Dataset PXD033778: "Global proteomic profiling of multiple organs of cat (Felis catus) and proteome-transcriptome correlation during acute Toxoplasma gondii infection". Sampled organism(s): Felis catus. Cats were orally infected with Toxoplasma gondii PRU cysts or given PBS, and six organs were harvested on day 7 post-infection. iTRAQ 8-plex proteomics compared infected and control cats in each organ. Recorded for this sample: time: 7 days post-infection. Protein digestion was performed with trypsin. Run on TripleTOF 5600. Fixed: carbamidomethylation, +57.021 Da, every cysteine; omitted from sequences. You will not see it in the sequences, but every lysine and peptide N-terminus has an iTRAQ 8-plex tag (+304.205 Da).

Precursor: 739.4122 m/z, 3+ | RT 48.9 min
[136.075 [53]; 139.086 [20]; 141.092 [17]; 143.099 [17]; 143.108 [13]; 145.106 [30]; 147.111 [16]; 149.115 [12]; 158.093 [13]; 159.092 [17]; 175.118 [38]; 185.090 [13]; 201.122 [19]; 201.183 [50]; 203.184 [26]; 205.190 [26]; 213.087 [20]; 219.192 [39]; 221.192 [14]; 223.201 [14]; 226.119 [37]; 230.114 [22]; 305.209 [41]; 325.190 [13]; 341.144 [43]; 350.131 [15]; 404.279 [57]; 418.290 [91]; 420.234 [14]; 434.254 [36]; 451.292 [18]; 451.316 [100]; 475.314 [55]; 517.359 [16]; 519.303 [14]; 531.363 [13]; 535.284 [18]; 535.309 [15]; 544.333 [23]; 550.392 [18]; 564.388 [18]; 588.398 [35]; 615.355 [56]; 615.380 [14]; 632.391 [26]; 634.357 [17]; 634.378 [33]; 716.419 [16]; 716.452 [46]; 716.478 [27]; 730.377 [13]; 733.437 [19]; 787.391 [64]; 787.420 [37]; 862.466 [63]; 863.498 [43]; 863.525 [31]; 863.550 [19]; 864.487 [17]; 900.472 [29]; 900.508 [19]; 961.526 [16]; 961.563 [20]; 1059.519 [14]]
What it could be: {"VALQFPDQLLGDAGAVAAR": "confident, 99%"}
Mods: only the fixed ones
Error: -5.4 ppm
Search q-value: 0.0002
From protein: 2-(3-amino-3-carboxypropyl)histidine synthase subunit 2 (DPH2, A0ABI8ABG4)
Position in protein: 100-118
Taxon: Felis catus
Order not shown by the fragments: P6-L9, A13-A18
Assignments:
y1-NH3 158.093
y1 175.118
tag ion 305.209
internal PDQ 341.144
b1 404.279
b2 475.314
b3 588.398
y7 615.355
b4 716.452
y8 730.377
y9 787.391
y17-H2O++ 862.466
b5 863.525
y10 900.472